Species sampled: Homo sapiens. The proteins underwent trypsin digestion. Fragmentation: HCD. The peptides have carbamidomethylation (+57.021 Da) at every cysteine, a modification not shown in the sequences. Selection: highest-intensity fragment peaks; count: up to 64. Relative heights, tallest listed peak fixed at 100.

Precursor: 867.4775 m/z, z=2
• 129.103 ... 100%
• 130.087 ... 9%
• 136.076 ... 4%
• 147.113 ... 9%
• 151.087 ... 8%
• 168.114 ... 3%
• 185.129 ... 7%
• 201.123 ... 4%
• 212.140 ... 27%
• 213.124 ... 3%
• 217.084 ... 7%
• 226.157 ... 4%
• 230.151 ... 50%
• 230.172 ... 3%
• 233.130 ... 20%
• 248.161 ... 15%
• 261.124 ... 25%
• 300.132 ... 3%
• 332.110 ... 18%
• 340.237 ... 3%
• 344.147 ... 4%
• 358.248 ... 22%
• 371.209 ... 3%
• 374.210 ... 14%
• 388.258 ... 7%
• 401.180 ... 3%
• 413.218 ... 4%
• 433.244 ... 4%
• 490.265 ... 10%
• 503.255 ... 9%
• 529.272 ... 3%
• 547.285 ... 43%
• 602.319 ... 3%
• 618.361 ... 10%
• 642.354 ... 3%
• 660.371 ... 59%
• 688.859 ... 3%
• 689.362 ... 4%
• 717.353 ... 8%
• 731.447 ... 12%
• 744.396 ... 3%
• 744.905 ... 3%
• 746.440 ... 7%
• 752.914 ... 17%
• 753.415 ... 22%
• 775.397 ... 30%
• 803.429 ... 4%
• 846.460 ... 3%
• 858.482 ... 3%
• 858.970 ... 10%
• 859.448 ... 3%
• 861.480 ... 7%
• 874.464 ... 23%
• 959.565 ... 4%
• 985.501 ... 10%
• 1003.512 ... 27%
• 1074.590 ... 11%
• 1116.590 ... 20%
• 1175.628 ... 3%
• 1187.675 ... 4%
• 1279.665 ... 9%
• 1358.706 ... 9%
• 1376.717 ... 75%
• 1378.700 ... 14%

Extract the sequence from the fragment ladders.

For the precursor at m/z 867.4775 in charge state 2+, the neutral mass is 1732.940 Da.

With water plus a proton (19.018) as the starting point, the y ladder from the C-terminus reads:
y1 147.113: +128.095 = K
y2 248.161: +101.048 = T
y4 433.244: +185.083 = a gap that fits A + N, or G + Q (order open)
y5 490.265: +57.021 = G
y6 547.285: +57.020 = G
y7 660.371: +113.086 = L/I
y8 775.397: +115.026 = D
y9 874.464: +99.067 = V
y10 1003.512: +129.048 = a gap consistent with E
y11 1116.590: +113.078 = L/I
y12 1279.665: +163.075 = Y
y13 1376.717: +97.052 = P
Difference between MH+ and the last y ion: 357.23 = a gap, left open

b series, reading in from the N-terminus, initial value a proton (1.007):
b2 230.151: +229.144 = a gap that fits K + T (order open)
b3 358.248: +128.097 = K
b5 618.361: +260.113 = a gap that fits L/I + M(+15.99), or P + Y (order open)
b6 731.447: +113.086 = L/I
b8 959.565: +228.118 = a gap that fits D + L/I, or E + V (order open)
b9 1074.590: +115.025 = D
b10 1187.675: +113.085 = L/I

Combined: <229.144>KPYL<129.048>VDLGG<185.083>TK. These steps give only the mass of each gap. L is written for L/I.

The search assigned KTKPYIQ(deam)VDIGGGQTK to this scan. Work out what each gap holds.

229.144 Da is KT, whose residues add up to 229.143.
129.048 Da is Q(deam), whose residues add up to 129.043.
185.083 Da is GQ, whose residues add up to 185.080.
Whole peptide: calculated 1732.936 Da, measured 1732.940.

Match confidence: 99%
Fragment matches: 129.10 = y1-H2O | 130.09 = y1-NH3 | 136.08 = Y immonium | 147.11 = y1 | 212.14 = b2-H2O | 213.12 = b2-NH3 | 226.16 = int. KP | 230.15 = b2 | 233.13 = int. PY-CO | 248.16 = y2 | 261.12 = int. PY | 300.13 = int. GGGQ | 340.24 = b3-H2O | 344.15 = int. Q(deam)VD | 358.25 = b3 | 374.21 = int. PYI | 433.24 = y4 | 490.27 = y5 | 503.26 = int. PYIQ(deam) | 529.27 = y6-H2O | 547.29 = y6 | 602.32 = int. PYIQ(deam)V | 618.36 = b5 | 642.35 = y7-H2O | 660.37 = y7 | 688.86 = y13^2 | 689.36 = y13^2 M+1 | 717.35 = int. PYIQ(deam)VD | 731.45 = b6 | 744.40 = y14-NH3^2 | 752.91 = y14^2 | 753.42 = y14^2 M+1 | 775.40 = y8 | 803.43 = y15^2 | 858.48 = prec-H2O^2 | 858.97 = prec-NH3^2 | 874.46 = y9 | 959.57 = b8 | 985.50 = y10-H2O | 1003.51 = y10 | 1074.59 = b9 | 1116.59 = y11 | 1187.68 = b10 | 1279.67 = y12 | 1376.72 = y13